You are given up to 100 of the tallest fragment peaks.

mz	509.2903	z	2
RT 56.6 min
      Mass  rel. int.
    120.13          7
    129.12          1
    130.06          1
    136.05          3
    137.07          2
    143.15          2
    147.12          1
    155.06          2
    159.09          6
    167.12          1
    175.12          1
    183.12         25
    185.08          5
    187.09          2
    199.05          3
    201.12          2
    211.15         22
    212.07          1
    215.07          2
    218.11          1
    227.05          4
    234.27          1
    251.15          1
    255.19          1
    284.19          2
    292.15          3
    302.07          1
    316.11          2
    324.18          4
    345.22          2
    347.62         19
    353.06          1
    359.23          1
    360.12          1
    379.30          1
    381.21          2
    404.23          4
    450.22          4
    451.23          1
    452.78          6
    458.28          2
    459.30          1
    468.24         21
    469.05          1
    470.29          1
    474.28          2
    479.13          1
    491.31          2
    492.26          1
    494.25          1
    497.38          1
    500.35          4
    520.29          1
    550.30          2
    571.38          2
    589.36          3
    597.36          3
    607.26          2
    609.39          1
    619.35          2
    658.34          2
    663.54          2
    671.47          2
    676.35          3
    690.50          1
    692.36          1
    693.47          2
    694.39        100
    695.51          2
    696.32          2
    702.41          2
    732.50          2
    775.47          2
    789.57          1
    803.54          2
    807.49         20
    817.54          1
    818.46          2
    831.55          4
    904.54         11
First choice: LPLPEPWR(+10)
Confidence in the match: firm
Could also be: -
Molecular formula: C43[13C]6H74N8[15N]4O11
Theoretical neutral mass: 1016.5683 Da
Matched intensity: 69%
Bonds covered: 6 of 7
Protein: MYG1 exonuclease (MYG1, Q9HB07)
Residues: 317-324
Organism: Homo sapiens
Neutral mass: 1016.566 Da
Residues the ladder does not order: P6-W7
What each peak is:
185.08 y_1+
468.24 y_3+
597.36 y_4+
694.39 y_5+
347.62 y_5++
807.49 y_6+
904.54 y_7+
452.78 y_7++
211.15 b_2+
324.18 b_3+
450.22 y_3-H2O+
676.35 y_5-H2O+
183.12 a_2+
500.35 p-H2O++
159.09 immonium W
469.05 y_3+ isotope
695.51 y_5+ isotope

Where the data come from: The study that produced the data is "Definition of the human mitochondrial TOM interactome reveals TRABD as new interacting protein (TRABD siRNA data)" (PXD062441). Origin (species): Homo sapiens. Recorded for this sample: strain: HEK293 Flp-In T-REx; material: whole cell lysate; medium: SILAC DMEM high glucose with 10% dialyzed FBS; time: 72 h after siRNA transfection; silac mix: TRABD siRNA versus non-targeting siRNA. Digestion: trypsin. The instrument was Orbitrap Ascend, and the fragmentation method was HCD. Fragments were measured at unit resolution, so match them within 0.5 m/z.